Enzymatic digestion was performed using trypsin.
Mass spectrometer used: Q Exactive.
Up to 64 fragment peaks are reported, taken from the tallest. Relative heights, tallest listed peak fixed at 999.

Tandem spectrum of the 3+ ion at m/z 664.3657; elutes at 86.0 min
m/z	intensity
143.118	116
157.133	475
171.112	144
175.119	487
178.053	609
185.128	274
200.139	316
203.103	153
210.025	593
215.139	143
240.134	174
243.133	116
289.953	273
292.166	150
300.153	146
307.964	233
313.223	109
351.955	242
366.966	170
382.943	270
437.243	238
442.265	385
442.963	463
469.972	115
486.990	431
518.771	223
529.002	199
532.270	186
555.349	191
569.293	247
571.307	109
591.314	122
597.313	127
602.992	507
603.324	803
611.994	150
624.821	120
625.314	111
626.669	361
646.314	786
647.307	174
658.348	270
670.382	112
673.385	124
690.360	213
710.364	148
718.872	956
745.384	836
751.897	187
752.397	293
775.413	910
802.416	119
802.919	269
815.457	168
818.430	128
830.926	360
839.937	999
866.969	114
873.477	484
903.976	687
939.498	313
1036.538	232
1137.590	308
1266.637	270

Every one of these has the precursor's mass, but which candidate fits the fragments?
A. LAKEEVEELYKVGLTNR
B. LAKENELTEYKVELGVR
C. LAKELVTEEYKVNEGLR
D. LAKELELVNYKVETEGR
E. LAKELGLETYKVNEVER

E

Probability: 0.99
Marked peaks: {"y1": 175.119, "y4": 532.270, "y5": 646.314, "y6": 745.384, "y7": 873.477, "y7(2+)": 437.243, "y8": 1036.538, "y8(2+)": 518.771, "y9": 1137.590, "y9(2+)": 569.293, "y10": 1266.637, "y11(2+)": 690.360, "y12(2+)": 718.872, "y13(2+)": 775.413, "y14(2+)": 839.937, "y15(2+)": 903.976, "y15(3+)": 602.992, "y16(2+)": 939.498, "y16(3+)": 626.669, "b2": 185.128, "b3": 313.223, "b4": 442.265, "b5": 555.349, "b12(2+)": 673.385, "y10-H2O(2+)": 624.821, "y12-NH3(2+)": 710.364, "y14-H2O(2+)": 830.926, "a2": 157.133, "internal-LG-CO": 143.118, "internal-LG": 171.112, "internal-AK": 200.139, "internal-EL-CO": 215.139, "internal-EL": 243.133, "internal-YK": 292.166, "internal-ELG": 300.153, "y15(3+) iso1": 603.324}